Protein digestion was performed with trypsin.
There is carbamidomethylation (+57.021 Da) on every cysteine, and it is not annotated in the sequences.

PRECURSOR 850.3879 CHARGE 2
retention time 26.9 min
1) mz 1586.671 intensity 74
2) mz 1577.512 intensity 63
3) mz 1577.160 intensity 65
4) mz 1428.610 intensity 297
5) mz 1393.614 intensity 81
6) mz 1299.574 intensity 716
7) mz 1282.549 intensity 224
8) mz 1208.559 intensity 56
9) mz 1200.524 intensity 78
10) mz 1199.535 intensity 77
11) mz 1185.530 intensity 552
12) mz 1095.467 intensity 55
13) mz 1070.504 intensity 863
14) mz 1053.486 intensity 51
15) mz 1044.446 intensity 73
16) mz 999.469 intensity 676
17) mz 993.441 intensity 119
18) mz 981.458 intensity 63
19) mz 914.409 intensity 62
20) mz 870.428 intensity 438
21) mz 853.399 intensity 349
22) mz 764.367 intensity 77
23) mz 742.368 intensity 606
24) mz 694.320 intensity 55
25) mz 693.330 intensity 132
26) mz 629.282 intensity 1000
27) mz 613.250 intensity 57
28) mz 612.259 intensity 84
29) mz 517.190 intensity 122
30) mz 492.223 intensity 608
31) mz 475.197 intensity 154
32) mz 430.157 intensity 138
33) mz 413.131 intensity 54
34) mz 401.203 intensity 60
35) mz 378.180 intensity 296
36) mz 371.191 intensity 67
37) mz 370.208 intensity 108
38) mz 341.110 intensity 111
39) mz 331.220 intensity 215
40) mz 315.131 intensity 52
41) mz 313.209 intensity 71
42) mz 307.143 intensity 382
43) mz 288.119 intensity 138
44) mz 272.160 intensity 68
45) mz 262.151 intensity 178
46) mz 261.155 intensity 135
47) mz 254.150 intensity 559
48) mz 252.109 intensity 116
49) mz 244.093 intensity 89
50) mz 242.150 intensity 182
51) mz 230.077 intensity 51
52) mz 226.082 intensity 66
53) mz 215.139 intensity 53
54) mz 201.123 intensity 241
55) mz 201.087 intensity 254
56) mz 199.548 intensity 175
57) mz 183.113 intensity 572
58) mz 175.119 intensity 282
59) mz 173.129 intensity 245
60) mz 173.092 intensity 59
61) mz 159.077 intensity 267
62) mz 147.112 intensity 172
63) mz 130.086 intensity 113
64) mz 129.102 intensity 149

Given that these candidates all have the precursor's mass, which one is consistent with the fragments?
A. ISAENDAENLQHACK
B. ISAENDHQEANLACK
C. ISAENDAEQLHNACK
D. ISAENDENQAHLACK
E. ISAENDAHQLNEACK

C = ISAENDAEQLHNACK.

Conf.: 0.99
Identified fragments: {"y_1-H2O": 129.102, "y_1-NH3": 130.086, "y_1": 147.112, "SA internal": 159.077, "AE-CO internal": 173.092, "a_2": 173.129, "b_2-H2O": 183.113, "AE internal": 201.087, "b_2": 201.123, "EN-H2O internal": 226.082, "ND internal": 230.077, "QL internal": 242.150, "EN internal": 244.093, "HN internal": 252.109, "b_3-H2O": 254.150, "b_3": 272.160, "SAE internal": 288.119, "y_2": 307.143, "AEN internal": 315.131, "EQL internal": 371.191, "y_3": 378.180, "b_4": 401.203, "AEND internal": 430.157, "y_4-NH3": 475.197, "y_4": 492.223, "b_6-H2O": 612.259, "b_6-NH3": 613.250, "y_5": 629.282, "y_6": 742.368, "y_7-NH3": 853.399, "y_7": 870.428, "y_8-H2O": 981.458, "y_8": 999.469, "b_10-H2O": 1053.486, "y_9": 1070.504, "y_10": 1185.530, "b_11": 1208.559, "y_11-NH3": 1282.549, "y_11": 1299.574, "y_12": 1428.610, "y_14": 1586.671}